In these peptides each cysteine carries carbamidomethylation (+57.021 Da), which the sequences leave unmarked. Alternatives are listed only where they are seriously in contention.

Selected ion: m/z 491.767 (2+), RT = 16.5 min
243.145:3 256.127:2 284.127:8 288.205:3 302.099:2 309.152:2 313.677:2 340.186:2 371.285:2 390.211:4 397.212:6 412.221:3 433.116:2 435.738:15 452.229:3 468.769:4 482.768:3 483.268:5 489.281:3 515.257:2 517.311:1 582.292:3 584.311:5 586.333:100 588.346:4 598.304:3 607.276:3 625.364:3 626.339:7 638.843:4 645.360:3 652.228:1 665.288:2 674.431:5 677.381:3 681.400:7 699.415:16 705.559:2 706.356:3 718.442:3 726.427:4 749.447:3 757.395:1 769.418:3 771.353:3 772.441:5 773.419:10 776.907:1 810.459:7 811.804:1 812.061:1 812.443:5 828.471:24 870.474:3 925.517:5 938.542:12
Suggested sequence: GPELPNSIR
Match probability: 0.90
PTMs: none
Elemental formula: C42H71N13O14
Bonds covered: 6 of 8
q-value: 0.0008
Precursor neutral mass: 981.519 Da
Cleavage: one end was not made by the enzyme
Ions assigned: 256.13 a3; 284.13 b3; 288.21 y2; 397.21 b4; 412.22 int(LPNS); 482.77 precursor-H2O++; 483.27 precursor-NH3++; 489.28 y4; 586.33 y5; 681.40 y6-H2O; 699.42 y6; 810.46 y7-H2O; 828.47 y7; 925.52 y8

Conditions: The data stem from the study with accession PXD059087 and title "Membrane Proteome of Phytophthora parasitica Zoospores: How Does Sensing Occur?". The sample was obtained from Phytophthora nicotianae. Recorded for this sample: material: zoospore flagella membrane fraction; time: zoospore stage; medium: V8 liquid medium, then 2% water agar for 7 days, zoospores released in water; extract: membrane-enriched (Mem-PER), SDS-PAGE gel band in-gel tryptic digest. The enzyme used for digestion was trypsin. Acquired on timsTOF Pro.